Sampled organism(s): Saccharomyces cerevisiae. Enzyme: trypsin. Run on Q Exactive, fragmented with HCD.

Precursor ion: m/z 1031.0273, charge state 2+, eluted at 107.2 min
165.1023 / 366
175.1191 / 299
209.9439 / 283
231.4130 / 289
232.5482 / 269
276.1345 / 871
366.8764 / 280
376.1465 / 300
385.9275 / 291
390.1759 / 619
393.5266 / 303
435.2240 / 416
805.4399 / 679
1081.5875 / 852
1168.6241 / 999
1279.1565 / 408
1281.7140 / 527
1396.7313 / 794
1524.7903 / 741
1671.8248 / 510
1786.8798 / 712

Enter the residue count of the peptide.
Length: 17 residues.

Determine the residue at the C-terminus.
It is arginine (R).

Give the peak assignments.
1168.6241 is y10, 276.1345 is b2, 1081.5875 is y9, 1396.7313 is y12, 1524.7903 is y13, 805.4399 is y7, 390.1759 is b3, 1281.7140 is y11, 175.1191 is y1

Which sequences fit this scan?
FQNFQDLSYLSETLISR - 0.90

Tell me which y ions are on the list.
y1, y7, y9, y10, y11, y12 and y13.

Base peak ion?
m/z 1168.6241 is y10: the last 10 residues (SYLSETLISR), charge 1+.

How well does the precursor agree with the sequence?
m/z (calc) = 1031.0180; error = +9.0 ppm.

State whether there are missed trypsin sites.
Zero.